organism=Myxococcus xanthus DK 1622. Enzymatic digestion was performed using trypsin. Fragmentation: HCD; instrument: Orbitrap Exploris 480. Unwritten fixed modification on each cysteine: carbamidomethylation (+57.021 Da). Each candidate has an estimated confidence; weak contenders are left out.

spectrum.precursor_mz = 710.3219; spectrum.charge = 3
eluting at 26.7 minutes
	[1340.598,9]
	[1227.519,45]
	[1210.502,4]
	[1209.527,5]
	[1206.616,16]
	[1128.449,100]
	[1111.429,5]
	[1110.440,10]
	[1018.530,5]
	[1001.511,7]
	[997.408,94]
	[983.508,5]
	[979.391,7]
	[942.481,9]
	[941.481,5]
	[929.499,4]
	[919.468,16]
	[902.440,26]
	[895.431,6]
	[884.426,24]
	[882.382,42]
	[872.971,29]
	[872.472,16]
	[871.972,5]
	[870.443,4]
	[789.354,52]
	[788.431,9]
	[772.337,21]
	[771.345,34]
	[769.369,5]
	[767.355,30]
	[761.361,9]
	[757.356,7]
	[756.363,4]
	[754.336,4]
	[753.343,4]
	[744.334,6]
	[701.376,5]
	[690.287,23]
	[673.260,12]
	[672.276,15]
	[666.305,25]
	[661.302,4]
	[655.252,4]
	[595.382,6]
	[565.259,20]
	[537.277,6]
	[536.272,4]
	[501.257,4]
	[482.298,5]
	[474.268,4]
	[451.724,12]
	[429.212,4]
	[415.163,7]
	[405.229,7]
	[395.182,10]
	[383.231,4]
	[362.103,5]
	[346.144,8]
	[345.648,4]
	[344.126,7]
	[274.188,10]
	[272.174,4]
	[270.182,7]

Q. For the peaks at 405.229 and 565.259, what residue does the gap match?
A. Between the peaks lies a gap of 160.030, matching cysteine (C) with carbamidomethylation, for which the residue mass is 160.031.

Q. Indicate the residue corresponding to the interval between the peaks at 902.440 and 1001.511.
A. The gap is 99.071, which matches valine (V), residue mass 99.068.

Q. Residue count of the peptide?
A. 20 residues in total.

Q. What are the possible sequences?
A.
* QTMAGSGGVIVMDDTTCMVR, 0.99

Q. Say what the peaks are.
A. y9 1128.449, y8 997.408, b9 789.354, y10 1227.519, y7 882.382, b9-H2O 771.345, y6 767.355, b10 902.440, y5 666.305, b10-H2O 884.426, b8 690.287, b9-NH3 772.337, y4 565.259, b8-H2O 672.276, b8-NH3 673.260, y2 274.188, y9-H2O 1110.440, y11 1340.598, a9 761.361, internal-VMD 346.144, y8-H2O 979.391, b11 1001.511, y3 405.229, b3-NH3 344.126, internal-GVI 270.182, b4-NH3 415.163, y9-NH3 1111.429, internal-MDD 362.103, y10-NH3 1210.502

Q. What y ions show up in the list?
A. y2, y3, y4, y5, y6, y7, y8, y9, y10 and y11.